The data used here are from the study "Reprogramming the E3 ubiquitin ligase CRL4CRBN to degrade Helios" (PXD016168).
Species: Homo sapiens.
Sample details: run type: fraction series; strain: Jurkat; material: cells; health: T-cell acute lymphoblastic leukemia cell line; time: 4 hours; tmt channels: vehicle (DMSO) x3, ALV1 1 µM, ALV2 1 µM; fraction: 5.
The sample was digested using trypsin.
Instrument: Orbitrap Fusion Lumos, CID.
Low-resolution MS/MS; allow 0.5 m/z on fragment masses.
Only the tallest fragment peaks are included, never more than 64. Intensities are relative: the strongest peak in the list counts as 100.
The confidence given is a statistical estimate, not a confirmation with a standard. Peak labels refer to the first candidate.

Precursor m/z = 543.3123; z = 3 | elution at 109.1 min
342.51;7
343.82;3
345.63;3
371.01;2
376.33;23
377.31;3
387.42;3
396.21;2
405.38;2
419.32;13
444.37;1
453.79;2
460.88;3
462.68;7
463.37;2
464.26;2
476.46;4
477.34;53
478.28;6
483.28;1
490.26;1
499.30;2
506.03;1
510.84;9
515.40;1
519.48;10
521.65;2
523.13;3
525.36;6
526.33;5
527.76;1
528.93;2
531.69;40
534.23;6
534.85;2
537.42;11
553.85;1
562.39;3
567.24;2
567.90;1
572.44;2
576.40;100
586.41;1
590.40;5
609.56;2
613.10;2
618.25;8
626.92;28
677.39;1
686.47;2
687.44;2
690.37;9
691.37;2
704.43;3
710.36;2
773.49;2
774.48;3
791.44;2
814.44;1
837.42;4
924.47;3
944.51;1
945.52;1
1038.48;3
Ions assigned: 376.33 [y1], 377.31 [y1 iso1], 396.21 [y5(2+)], 419.32 [b5(2+)], 477.34 [y2], 478.28 [y2 iso1], 510.84 [b7-18(2+)], 519.48 [b7(2+)], 537.42 [precursor-18(3+)], 562.39 [b3], 572.44 [y3-18], 576.40 [b8(2+)], 590.40 [y3], 626.92 [b9(2+)], 686.47 [y4-18], 690.37 [b4], 691.37 [b4 iso1], 704.43 [y4], 773.49 [y5-18], 774.48 [y5-17], 791.44 [y5], 837.42 [b5], 924.47 [b6], 1038.48 [b7]
ID: (+229.16)-AFNQFSNLTK(+229.16)
Match probability: 99%
Intensity explained: 68%; Bonds covered: 7 of 9; Observed mass: 1626.915 Da; Stretches of unproven order: A1-N3